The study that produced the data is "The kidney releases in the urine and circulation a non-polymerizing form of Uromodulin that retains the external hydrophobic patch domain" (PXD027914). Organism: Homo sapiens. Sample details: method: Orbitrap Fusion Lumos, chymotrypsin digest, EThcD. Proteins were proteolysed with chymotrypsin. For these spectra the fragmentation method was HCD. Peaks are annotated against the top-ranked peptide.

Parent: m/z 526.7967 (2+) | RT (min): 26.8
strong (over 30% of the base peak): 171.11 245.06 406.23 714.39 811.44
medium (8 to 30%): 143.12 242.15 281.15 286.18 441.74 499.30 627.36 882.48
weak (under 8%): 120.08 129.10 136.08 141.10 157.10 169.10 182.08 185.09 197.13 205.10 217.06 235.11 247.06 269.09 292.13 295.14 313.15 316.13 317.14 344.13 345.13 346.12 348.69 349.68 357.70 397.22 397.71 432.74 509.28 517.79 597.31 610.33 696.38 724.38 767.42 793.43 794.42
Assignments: 286.18 is y3; 499.30 is y5; 627.36 is y6; 714.39 is y7; 357.70 is y7++; 811.44 is y8; 406.23 is y8++; 882.48 is y9; 441.74 is y9++; 171.11 is b2; 242.15 is b3; 767.42 is b8; 432.74 is b9++; 610.33 is y6-NH3; 696.38 is y7-H2O; 348.69 is y7-H2O++; 793.43 is y8-H2O; 794.42 is y8-NH3; 397.22 is y8-H2O++; 397.71 is y8-NH3++; 143.12 is a2; 517.79 is precursor-H2O++; 141.10 is int. AP-CO; 157.10 is int. PS-CO; 169.10 is int. AP; 185.09 is int. PS; 295.14 is int. PSQ-H2O; 313.15 is int. PSQ
Candidate peptides: {"GLAPSQGRPGL": "almost certain, 99%"}
Modifications: none
Formula: C45H77N15O14
Calculated monoisotopic mass: 1051.5774 Da
Intensity explained: 79%
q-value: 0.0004
Organism: Homo sapiens
Stretches of unproven order: G1-L2, G7-R8, G10-L11